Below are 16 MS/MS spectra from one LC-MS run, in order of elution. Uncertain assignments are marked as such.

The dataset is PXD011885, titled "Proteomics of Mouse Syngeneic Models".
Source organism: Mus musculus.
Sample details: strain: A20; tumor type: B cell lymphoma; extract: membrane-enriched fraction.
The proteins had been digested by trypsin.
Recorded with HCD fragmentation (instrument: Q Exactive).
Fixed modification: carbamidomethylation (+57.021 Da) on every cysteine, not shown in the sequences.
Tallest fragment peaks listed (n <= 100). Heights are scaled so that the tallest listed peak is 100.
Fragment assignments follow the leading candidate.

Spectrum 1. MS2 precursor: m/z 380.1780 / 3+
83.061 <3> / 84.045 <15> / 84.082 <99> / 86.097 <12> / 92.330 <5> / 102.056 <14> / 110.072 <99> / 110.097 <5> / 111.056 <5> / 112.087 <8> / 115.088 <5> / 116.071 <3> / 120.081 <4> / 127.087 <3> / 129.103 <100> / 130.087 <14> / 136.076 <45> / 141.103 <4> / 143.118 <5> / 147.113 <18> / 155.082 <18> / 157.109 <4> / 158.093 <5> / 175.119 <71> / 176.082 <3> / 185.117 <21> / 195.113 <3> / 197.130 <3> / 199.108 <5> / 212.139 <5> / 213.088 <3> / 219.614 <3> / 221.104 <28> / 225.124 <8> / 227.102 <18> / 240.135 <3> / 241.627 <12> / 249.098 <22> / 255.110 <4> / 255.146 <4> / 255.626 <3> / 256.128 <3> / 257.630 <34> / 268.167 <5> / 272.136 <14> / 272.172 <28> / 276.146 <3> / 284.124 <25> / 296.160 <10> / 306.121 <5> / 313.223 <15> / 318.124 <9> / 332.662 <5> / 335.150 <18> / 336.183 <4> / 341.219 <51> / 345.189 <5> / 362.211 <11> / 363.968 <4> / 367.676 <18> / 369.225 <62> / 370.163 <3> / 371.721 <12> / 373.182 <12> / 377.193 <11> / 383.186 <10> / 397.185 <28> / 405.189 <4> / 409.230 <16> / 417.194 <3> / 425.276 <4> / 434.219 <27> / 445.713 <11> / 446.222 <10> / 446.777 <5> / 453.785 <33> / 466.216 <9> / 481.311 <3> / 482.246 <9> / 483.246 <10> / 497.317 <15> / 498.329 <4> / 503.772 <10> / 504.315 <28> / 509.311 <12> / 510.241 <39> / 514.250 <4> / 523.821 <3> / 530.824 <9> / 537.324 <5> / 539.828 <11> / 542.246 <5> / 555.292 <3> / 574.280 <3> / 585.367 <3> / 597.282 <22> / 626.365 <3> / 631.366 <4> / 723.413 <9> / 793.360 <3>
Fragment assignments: {"y1 +R": 175.119, "y2 +C": 335.150, "y3 +V": 434.219, "y4 +Y": 597.282, "y5++ +H": 367.676, "y8++ +HGV": 514.250, "b2 +(pyro)-QH": 249.098, "b3 +G": 306.121, "b4 +V": 405.189, "b5 +H": 542.246, "y1-H2O": 157.109, "y1-NH3": 158.093, "y2-NH3": 318.124, "y3-NH3": 417.194, "a1": 84.045, "a2": 221.104, "a4": 377.193, "imm H": 110.072, "imm R-NH3": 112.087, "imm Y": 136.076}
Best candidate: (pyro)-QHGVHYVCR, fairly confident, 90%
Probable co-eluting peptide: RDTHPGEPEKPPR, 4+, precursor 379.70. Ions: b2 272.136, y2 272.172, y3 369.225, b3 373.182, y4 497.317, b4 510.241, y5 626.365, y6 723.413, b7 793.360

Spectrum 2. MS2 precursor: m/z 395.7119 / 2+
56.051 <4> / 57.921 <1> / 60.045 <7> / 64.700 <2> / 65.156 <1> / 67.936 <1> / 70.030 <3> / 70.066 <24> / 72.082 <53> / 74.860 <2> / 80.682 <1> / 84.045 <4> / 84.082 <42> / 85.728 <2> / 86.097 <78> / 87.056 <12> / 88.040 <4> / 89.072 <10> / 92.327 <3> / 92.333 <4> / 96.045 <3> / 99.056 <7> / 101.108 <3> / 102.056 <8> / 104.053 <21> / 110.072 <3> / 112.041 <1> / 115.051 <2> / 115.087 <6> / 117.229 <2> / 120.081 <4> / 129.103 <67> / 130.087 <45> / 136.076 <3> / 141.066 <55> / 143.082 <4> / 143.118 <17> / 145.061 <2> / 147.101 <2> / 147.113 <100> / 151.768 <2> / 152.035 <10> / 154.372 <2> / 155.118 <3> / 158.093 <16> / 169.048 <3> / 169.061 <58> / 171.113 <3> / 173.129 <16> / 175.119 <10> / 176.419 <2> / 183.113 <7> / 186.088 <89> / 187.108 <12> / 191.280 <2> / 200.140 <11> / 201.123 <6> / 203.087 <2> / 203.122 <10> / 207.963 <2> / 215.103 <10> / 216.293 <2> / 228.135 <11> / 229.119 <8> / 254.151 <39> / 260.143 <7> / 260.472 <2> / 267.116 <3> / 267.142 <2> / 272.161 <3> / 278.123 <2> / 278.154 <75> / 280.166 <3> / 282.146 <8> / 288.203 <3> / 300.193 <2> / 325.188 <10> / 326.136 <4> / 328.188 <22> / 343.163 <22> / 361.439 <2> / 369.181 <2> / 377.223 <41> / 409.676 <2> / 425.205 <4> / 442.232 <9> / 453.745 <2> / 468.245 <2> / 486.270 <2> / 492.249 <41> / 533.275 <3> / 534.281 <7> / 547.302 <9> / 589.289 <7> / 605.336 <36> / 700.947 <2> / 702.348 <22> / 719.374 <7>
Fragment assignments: {"y1 +K": 147.113, "y2 +M": 278.154, "y3 +V": 377.223, "y4 +D": 492.249, "y5 +L": 605.336, "y6 +N": 719.374, "b2 +AN": 186.088, "y1-H2O": 129.103, "y1-NH3": 130.087, "y2-H2O": 260.143, "y6-NH3": 702.348, "b2-NH3": 169.061, "b3-NH3": 282.146, "a2": 158.093, "DV-CO internal": 187.108, "NL-CO internal": 200.140, "LD-CO internal": 201.123, "DV internal": 215.103, "NL internal": 228.135, "LD internal": 229.119, "LDV internal": 328.188, "NLD internal": 343.163, "NLDV internal": 442.232, "imm V": 72.082, "imm K-NH3": 84.082, "imm L/I": 86.097, "imm N": 87.056, "imm D": 88.040, "imm K": 101.108, "imm M": 104.053}
Best candidate: ANLDVMK, confident, 99%

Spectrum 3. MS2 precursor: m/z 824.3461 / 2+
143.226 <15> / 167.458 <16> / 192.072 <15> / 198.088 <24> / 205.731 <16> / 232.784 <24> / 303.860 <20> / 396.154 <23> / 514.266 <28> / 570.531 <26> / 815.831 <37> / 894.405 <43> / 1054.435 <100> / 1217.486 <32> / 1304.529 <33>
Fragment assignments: {"y7": 894.405, "y8 +C": 1054.435, "y9 +Y": 1217.486, "y10 +S": 1304.529, "b2-H2O": 198.088, "parent-NH3++": 815.831}
Best candidate: QSQSYCTDTECLR, fairly confident, 90%

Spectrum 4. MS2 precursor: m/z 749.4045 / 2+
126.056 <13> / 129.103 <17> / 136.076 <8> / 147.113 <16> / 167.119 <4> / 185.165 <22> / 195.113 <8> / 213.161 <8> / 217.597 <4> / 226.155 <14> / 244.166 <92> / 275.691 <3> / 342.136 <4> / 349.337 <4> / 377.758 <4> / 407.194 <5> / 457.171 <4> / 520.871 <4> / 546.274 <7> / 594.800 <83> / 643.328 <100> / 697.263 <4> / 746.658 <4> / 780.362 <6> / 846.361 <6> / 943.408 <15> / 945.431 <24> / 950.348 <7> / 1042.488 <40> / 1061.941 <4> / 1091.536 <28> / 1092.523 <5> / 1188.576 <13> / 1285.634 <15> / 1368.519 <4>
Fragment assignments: {"y1 +K": 147.113, "y2 +P": 244.166, "y10": 1091.536, "y10++": 546.274, "y11++ +P": 594.800, "y12 +P": 1285.634, "y12++": 643.328, "b2 +VL": 213.161, "y1-H2O": 129.103, "y2-H2O": 226.155, "a2": 185.165, "PP-CO internal": 167.119, "PP internal": 195.113, "PPPD internal": 407.194, "imm Y": 136.076}
Best candidate: VLPPPDSQSAYVPK, fairly confident, 90%

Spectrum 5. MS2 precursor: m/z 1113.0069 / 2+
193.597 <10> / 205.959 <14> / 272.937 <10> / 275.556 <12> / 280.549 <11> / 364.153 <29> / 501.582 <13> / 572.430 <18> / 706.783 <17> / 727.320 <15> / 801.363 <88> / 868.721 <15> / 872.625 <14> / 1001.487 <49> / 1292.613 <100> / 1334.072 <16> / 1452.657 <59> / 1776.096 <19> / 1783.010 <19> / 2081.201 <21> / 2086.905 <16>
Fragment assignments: {"y8": 801.363, "y10 +TV": 1001.487, "y13 +PGH": 1292.613, "y14 +C": 1452.657, "b3 +TFD": 364.153}
Best candidate: TFDFYVCPGHTVPTGCGGPR, fairly confident, 90%

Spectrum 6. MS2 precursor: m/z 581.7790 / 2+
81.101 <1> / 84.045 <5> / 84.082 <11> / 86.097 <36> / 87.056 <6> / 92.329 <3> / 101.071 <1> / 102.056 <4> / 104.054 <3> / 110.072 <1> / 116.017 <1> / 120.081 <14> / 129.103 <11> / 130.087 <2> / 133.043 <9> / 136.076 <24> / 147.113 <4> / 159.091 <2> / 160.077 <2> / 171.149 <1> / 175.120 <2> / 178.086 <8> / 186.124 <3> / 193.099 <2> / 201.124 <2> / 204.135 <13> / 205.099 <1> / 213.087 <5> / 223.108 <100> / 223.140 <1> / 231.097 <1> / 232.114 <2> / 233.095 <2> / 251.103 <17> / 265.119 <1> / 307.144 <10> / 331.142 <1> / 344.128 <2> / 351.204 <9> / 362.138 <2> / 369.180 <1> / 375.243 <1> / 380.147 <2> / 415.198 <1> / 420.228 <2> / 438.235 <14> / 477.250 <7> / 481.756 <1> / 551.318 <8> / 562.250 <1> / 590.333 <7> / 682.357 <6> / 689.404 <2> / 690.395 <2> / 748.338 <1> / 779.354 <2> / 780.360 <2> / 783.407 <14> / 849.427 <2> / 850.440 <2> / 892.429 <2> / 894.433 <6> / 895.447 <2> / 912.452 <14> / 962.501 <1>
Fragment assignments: {"y1 +K": 147.113, "y2 +G": 204.135, "y3 +F": 351.204, "y4 +S": 438.235, "y5 +L": 551.318, "y6 +M": 682.357, "y7 +T": 783.407, "y8 +E": 912.452, "b2 +SY": 251.103, "b3 +E": 380.147, "y1-H2O": 129.103, "y1-NH3": 130.087, "y2-H2O": 186.124, "y4-H2O": 420.228, "y8-H2O": 894.433, "b2-H2O": 233.095, "b3-H2O": 362.138, "a2": 223.108, "LS internal": 201.124, "FG internal": 205.099, "ET-H2O internal": 213.087, "ET internal": 231.097, "imm E-H2O": 84.045, "imm K-NH3": 84.082, "imm L/I": 86.097, "imm E": 102.056, "imm M": 104.054, "imm F": 120.081, "imm Y": 136.076}
Best candidate: SYETMLSFGK, confident, 99%

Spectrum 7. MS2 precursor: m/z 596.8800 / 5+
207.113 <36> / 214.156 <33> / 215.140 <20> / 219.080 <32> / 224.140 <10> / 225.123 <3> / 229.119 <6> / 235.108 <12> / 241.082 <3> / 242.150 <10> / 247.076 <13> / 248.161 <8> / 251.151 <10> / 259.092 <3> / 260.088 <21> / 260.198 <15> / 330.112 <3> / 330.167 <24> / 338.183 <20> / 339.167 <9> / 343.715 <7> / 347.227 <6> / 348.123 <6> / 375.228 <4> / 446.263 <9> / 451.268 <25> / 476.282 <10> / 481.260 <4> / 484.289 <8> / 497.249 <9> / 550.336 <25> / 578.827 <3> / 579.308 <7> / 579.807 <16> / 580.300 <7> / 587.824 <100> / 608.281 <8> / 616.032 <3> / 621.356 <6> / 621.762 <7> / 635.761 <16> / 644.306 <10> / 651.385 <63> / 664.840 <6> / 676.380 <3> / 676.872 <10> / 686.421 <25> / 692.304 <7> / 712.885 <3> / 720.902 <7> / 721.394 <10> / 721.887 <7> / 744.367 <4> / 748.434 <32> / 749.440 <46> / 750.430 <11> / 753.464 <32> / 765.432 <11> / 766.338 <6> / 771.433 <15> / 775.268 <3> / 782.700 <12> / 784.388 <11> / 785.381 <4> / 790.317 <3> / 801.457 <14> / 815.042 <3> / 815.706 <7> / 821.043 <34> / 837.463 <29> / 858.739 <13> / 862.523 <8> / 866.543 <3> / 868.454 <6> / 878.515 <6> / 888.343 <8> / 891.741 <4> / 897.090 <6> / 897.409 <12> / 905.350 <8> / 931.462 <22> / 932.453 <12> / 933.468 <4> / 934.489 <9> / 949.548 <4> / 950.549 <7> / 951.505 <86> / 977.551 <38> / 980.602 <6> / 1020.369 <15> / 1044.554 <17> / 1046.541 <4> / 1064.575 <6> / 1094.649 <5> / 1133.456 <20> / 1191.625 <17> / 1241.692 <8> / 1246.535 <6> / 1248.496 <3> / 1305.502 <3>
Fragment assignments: {"y2 +IK": 260.198, "y4 +GE": 446.263, "y7 +SNH": 784.388, "y8 +F": 931.462, "y9 +L": 1044.554, "y10 +F": 1191.625, "y11++ +H": 664.840, "y12++ +L": 721.394, "y12+++": 481.260, "y18+++": 744.367, "y19+++ +D": 782.700, "y20+++ +D": 821.043, "y21+++ +L": 858.739, "y22+++ +D": 897.090, "b2 +FS": 235.108, "a2": 207.113}
Best candidate: FSGDLDDQTCREDLHFLFSNHGEIK, confident, 99%
Probable co-eluting peptide: QINWTVLYR, 2+, precursor 596.83. Ions: b2 242.150, y2 338.183, y3 451.268, y4 550.336, y5 651.385, y6 837.463, y7 951.505

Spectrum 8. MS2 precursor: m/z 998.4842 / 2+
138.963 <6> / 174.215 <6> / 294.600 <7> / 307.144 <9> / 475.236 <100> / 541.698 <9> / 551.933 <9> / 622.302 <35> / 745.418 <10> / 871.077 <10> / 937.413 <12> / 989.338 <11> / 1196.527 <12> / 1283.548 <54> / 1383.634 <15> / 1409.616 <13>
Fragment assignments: {"y2 +CK": 307.144, "y4 +PA": 475.236, "y5 +F": 622.302, "y8 +DEA": 937.413, "y10 +MQ": 1196.527, "y11 +S": 1283.548}
Best candidate: VLGSGSLVSMQDEAFPACK, fairly confident, 90%

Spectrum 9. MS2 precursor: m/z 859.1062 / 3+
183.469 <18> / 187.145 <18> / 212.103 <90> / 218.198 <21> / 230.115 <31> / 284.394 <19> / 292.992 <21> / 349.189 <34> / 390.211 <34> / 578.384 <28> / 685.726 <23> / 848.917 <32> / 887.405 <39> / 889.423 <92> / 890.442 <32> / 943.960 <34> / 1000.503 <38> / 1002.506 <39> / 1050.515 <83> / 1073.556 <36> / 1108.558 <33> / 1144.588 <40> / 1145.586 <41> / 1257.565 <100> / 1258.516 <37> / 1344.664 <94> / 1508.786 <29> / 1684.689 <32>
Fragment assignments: {"y3 +QSR": 390.211, "y7": 889.423, "y8 +I": 1002.506, "y9 +A": 1073.556, "y10 +A": 1144.588, "y12 +AE": 1344.664, "y19++": 1050.515, "b3 +GTA": 230.115, "b3-H2O": 212.103, "y10 isotope": 1145.586}
Best candidate: GTAFVTLLNGEQAEAAINTFHQSR, fairly confident, 90%

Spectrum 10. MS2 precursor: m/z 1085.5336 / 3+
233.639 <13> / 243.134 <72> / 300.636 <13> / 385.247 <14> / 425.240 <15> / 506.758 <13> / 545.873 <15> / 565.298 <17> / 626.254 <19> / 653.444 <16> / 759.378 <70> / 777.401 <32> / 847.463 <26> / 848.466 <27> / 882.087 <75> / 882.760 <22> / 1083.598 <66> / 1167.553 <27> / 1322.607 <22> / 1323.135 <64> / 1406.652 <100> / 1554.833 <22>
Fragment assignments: {"y6": 759.378, "y9 +PVK": 1083.598, "y13++": 777.401, "y22++": 1322.607, "y24++ +PA": 1406.652, "b2 +LE": 243.134, "b11": 1167.553, "b4-H2O": 425.240}
Best candidate: LEISPAPDVMNCCLTPEMLPVKPFPENR, fairly confident, 90%

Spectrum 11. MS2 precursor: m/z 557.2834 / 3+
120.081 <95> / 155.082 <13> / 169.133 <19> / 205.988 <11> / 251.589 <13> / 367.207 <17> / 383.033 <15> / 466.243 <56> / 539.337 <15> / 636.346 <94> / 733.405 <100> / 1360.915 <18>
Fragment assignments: {"y4": 466.243, "y6 +GL": 636.346, "y7 +P": 733.405, "y7++": 367.207, "PG internal": 155.082, "imm F": 120.081}
Best candidate: LMSELESFPGLFSGR, tentative, 60%

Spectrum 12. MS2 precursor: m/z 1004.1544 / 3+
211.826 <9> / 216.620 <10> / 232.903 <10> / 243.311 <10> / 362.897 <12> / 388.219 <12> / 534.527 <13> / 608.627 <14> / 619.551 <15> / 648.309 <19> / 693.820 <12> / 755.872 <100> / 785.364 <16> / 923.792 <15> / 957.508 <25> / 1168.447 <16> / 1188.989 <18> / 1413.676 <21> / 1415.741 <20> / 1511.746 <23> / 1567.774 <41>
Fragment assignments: {"y4": 388.219, "y6 +ME": 648.309, "y9 +PVL": 957.508, "y13": 1413.676, "y14++ +P": 755.872, "y15 +G": 1567.774}
Best candidate: GPQFDLIDESNNIGPPMNNPVLMEGPSK, tentative, 60%

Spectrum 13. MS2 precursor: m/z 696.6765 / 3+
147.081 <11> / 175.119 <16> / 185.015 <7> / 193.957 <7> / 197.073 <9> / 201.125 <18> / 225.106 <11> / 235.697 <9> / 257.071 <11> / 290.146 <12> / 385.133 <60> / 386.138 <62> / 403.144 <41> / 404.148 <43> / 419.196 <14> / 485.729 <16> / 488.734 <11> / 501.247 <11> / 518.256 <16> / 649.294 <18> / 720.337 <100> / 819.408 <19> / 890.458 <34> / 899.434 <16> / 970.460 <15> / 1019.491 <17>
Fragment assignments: {"y1 +R": 175.119, "y2 +D": 290.146, "y3 +E": 419.196, "y4 +V": 518.256, "y5 +M": 649.294, "y6 +A": 720.337, "y7 +V": 819.408, "y8 +A": 890.458, "y9 +E": 1019.491, "b8": 899.434, "b9 +A": 970.460, "y9-H2O++": 501.247}
Best candidate: TPEIPMTEAVEAVAMVEDR, confident, 99%

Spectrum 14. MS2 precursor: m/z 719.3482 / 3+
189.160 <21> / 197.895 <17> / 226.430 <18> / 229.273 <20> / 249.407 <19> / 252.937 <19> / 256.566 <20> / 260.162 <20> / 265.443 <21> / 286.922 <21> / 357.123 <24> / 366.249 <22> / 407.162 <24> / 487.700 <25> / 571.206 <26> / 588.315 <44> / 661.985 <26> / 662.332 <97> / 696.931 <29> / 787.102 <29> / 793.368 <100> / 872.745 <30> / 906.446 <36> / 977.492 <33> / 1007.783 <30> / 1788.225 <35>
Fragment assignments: {"y5": 662.332, "y6 +M": 793.368, "y7 +L": 906.446, "y8 +A": 977.492, "b3-H2O": 357.123}
Best candidate: ENMAIIESYGAALMEVVCR, tentative, 60%

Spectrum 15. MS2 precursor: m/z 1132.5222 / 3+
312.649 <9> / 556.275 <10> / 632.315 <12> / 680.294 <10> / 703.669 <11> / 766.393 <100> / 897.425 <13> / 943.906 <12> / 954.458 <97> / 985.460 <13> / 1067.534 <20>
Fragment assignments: {"y6": 766.393, "y7 +M": 897.425, "y8 +G": 954.458, "y9 +I": 1067.534}
Best candidate: DLPDFPSINVDPAGLDDEDDTSIGMPSLMYR, tentative, 60%

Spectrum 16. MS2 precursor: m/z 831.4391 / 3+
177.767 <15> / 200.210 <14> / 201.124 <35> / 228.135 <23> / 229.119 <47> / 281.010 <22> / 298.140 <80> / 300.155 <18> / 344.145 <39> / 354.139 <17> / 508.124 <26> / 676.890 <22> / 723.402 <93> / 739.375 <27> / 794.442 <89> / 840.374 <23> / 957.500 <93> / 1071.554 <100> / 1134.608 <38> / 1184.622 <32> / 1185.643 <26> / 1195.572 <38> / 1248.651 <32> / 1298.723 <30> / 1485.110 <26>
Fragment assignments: {"y6": 723.402, "y7 +A": 794.442, "y8 +Y": 957.500, "y9 +N": 1071.554, "y10 +L": 1184.622, "b2 +LD": 229.119, "b3 +D": 344.145, "b11": 1195.572, "a2": 201.124, "LN internal": 228.135, "PEA internal": 298.140, "EAV internal": 300.155}
Best candidate: LDDLNPEAVEVLLNYAYTAQLK, fairly confident, 90%